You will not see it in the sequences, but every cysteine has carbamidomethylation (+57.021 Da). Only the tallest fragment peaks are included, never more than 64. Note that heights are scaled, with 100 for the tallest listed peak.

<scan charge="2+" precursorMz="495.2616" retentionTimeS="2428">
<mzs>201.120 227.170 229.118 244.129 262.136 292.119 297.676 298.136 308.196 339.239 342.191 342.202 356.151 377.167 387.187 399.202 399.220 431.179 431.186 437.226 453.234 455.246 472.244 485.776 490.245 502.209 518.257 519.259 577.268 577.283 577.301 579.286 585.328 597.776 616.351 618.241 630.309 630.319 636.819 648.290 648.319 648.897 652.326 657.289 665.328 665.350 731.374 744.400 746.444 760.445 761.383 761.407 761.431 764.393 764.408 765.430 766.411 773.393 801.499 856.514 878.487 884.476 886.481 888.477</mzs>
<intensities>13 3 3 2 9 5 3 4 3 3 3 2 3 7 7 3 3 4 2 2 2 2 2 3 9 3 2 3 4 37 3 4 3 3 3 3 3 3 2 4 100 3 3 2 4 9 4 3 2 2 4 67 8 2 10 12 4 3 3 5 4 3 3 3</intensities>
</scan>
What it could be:
- DLIASLDDK: 99%
Monoisotopic mass: 988.5077 Da
Bond coverage: 6 of 8
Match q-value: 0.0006
Protein's organism: Candidatus Lokiarchaeum
Fragment annotation: 262.136 [y2+] | 377.167 [y3+] | 490.245 [y4+] | 577.283 [y5+] | 648.319 [y6+] | 761.407 [y7+] | 229.118 [b2+] | 342.202 [b3+] | 244.129 [y2-H2O+] | 472.244 [y4-H2O+] | 630.309 [y6-H2O+] | 387.187 [int. ASLD] | 431.179 [int. SLDD]

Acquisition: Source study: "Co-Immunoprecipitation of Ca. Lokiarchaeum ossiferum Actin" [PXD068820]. The sample under study is from Candidatus Lokiarchaeum ossiferum. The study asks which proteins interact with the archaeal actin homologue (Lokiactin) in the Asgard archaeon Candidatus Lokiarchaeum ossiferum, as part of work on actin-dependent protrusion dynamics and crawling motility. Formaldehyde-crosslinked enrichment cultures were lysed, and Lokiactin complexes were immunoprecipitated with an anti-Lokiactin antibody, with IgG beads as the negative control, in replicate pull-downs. Sample details: material: formaldehyde-crosslinked cell lysate; treatment: IgG beads (control); extract: immunoprecipitation, on-bead digest. For digestion, trypsin was used. The measurements were made on timsTOF HT.